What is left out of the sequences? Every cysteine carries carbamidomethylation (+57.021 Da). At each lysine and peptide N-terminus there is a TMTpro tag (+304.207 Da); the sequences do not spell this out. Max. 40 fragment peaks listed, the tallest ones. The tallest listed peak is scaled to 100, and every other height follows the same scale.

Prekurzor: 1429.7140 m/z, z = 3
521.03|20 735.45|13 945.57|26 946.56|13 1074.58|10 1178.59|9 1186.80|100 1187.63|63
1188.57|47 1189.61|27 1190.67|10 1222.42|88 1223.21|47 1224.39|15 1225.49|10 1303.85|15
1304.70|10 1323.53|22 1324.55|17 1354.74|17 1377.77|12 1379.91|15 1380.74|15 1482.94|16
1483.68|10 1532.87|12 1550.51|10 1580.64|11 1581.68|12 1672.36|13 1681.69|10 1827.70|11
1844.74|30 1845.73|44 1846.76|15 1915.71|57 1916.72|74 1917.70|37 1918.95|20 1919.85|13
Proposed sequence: AECTEESIVEQTYAPAECVSQAIDINEPIGNLK (good, 90%)
Chemical formula: C171[13C]14H298N42[15N]4O65S2
Theoretical neutral mass: 4286.1220 Da
Precursor error: -0.4 ppm
Explained intensity: 56%
Bonds covered: 11 of 32
Protein: GA-binding protein alpha chain (GABPA, Q06546)
Taxon: Homo sapiens
Observed mass: 4286.120 Da
Stretches of unproven order: A1-V9, E10-Q11, P15-A22, I23-I25, P28-I29, G30-L32
Identified fragments:
  1186.80 y(19)(2+) or b(18)(2+)
  1222.42 y(20)(2+)
  1916.72 b(14) iso1
  1915.71 b(14)
  1844.74 b(13)
  945.57 y(6)
  1323.53 b(9)
  1918.95 b(32)(2+)
  1324.55 b(9) iso1
  1482.94 y(24)(2+)
  1303.85 y(21)(2+)
  1379.91 b(22)(2+)
  735.45 y(4)
  946.56 y(6) iso1
  1581.68 b(11) iso1
  1827.70 b(13)-NH3
  1580.64 b(11)
  1074.58 y(7)
  1550.51 b(25)(2+)
  1681.69 b(12)

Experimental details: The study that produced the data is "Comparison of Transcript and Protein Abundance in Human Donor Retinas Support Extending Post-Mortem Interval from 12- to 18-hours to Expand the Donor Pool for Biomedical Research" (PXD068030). Sample origin: Homo sapiens. The sample was digested using trypsin. Instrument and fragmentation method: Orbitrap Eclipse, CID. MS2 resolution: low (0.5 m/z tolerance).